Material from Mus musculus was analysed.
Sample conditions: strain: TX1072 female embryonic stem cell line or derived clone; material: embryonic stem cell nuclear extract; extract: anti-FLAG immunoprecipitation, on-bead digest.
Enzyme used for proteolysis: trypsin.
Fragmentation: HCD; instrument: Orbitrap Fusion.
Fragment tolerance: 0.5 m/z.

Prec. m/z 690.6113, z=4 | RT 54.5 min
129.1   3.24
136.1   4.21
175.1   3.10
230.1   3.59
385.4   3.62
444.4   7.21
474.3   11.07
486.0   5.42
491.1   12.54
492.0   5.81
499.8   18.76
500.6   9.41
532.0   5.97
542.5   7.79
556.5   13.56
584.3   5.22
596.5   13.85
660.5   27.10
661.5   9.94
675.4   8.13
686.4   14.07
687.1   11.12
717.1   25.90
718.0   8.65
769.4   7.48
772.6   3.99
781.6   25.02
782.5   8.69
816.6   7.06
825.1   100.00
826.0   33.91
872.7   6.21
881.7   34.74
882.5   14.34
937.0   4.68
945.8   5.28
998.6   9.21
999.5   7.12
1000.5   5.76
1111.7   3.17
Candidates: {"KIRELETQISELQEDLESERASR": 0.99}
Modified residues: none | Bonds covered: 11 of 22 | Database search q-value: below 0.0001 | Protein match: Myosin-9 (Myh9, Q8VDD5) | Residues: 1105-1127 | Neutral mass: 2758.416 Da
Identified fragments: y1 175.1 | y8²⁺ 474.3 | y9²⁺ 532.0 | y10²⁺ 596.5 | y11²⁺ 660.5 | y12²⁺ 717.1 | y13²⁺ 781.6 | y14²⁺ 825.1 | y15²⁺ 881.7 | y16²⁺ 945.8 | b6 769.4 | b6²⁺ 385.4 | b8 998.6 | b8²⁺ 499.8 | b9 1111.7 | b9²⁺ 556.5 | precursor-H2O⁴⁺ 686.4 | b8 M+1 999.5